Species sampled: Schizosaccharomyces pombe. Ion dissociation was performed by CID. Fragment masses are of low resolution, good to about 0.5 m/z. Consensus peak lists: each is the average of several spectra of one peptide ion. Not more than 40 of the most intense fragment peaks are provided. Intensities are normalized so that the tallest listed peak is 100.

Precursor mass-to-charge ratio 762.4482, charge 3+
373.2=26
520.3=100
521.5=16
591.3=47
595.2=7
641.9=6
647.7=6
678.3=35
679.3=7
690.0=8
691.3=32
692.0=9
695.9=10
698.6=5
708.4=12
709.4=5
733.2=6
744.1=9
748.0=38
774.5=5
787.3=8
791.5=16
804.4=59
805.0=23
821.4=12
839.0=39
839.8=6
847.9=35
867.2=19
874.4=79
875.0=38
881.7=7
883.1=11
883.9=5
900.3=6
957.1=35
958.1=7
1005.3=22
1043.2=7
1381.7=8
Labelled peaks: {"y3": 373.2, "y4": 520.3, "y5": 591.3, "y6": 678.3, "y7": 791.5, "y13 2+": 733.2, "y16 2+": 881.7, "y19 2+": 1043.2, "b6": 595.2, "b7": 708.4, "b8": 821.4, "b12 2+": 641.9, "b13": 1381.7, "b13 2+": 691.3, "b14 2+": 748.0, "b15 2+": 804.4, "b16 2+": 847.9, "b18 2+": 957.1, "b19 2+": 1005.3, "y7-NH3": 774.5, "b16-H2O 2+": 839.0, "b17-H2O 2+": 874.4, "y6 M+1": 679.3, "b7 M+1": 709.4}
Best candidate: VTPLLAIINM[Oxidation]SLVLLSAFPTR
ID confidence: 99%
Chemical formula: C106H181N25O28S; Monoisotopic mass: 2284.3229 Da; From protein: Pre-mRNA-splicing factor cwf11 (cwf11, O94508); Residues the ladder does not order: V1-T2, P3-L5, N9-L12, T20-R21